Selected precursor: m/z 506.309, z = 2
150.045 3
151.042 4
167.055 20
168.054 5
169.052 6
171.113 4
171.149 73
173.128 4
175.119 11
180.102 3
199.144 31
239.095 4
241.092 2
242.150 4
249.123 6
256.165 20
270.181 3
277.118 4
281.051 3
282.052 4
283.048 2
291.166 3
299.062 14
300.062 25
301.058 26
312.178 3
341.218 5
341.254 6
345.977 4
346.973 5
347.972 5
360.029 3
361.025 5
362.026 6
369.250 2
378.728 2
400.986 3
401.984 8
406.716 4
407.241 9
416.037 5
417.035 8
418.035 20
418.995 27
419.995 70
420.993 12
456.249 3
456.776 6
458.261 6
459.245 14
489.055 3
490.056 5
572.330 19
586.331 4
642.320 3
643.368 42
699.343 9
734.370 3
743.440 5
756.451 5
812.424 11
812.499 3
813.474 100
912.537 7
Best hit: VVGLAIFHR
Probability: 0.99
Other possibilities: -
Mods: none
Formula: C48H78N14O10
Cleavages seen: 8 of 8
Measured neutral mass: 1010.603 Da
Identified fragments:
m/z 171.113: int GL
m/z 171.149: a2
m/z 175.119: y1
m/z 199.144: b2
m/z 242.150: int GLA
m/z 256.165: b3
m/z 270.181: int VGL
m/z 312.178: y2
m/z 341.218: int VGLA
m/z 341.254: a4
m/z 369.250: b4
m/z 378.728: y6^2
m/z 407.241: y7^2
m/z 456.776: y8^2
m/z 459.245: y3
m/z 572.330: y4
m/z 643.368: y5
m/z 756.451: y6
m/z 813.474: y7
m/z 912.537: y8

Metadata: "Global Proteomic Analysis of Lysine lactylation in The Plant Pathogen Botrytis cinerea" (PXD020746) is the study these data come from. Experimental condition: organism: Botrytis cinerea; strain: B05.10; material: mycelium; genotype: wild type; medium: YEPD; extract: anti-lactyllysine enriched tryptic peptides. Peptides were generated by digestion with trypsin. The peptide ions were fragmented by HCD; the mass spectrometer was Q Exactive HF.